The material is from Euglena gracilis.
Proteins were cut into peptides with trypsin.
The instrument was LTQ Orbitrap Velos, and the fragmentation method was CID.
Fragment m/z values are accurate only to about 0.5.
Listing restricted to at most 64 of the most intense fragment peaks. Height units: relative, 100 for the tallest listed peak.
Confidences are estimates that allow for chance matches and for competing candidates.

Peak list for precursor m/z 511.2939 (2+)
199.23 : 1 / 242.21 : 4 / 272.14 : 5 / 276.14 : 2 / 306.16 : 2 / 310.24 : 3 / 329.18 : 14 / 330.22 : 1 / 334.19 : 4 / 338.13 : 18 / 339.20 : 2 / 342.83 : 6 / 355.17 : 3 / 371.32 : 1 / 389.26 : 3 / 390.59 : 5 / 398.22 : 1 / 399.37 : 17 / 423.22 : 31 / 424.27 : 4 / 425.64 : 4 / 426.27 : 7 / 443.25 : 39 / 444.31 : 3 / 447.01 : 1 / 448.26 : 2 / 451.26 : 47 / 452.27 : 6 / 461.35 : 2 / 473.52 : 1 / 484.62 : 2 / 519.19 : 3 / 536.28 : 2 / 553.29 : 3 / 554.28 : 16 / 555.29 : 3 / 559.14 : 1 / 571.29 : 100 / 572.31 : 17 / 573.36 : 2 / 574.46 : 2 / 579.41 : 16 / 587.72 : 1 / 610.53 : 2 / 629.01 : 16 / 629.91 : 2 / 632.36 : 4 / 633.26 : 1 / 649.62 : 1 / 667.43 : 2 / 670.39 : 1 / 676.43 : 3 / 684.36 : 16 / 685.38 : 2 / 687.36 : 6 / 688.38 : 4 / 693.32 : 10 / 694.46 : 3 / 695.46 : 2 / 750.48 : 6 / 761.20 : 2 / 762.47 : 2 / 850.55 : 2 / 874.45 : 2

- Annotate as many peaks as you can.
    272.14 y2
  329.18 y3
  443.25 y4
  571.29 y5
  684.36 y6
  342.83 y6(2+)
  399.37 y7(2+)
  338.13 b3
  451.26 b4
  579.41 b5
  693.32 b6
  750.48 b7
  426.27 y4-NH3
  553.29 y5-H2O
  554.28 y5-NH3
  667.43 y6-NH3
  676.43 b6-NH3
  310.24 a3
  444.31 y4+i
  452.27 b4+i
  555.29 y5-NH3+i
  572.31 y5+i
  685.38 y6+i
  694.46 b6+i

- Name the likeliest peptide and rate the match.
  [-17.0265]-QLLIQNGPR (confident, 99%)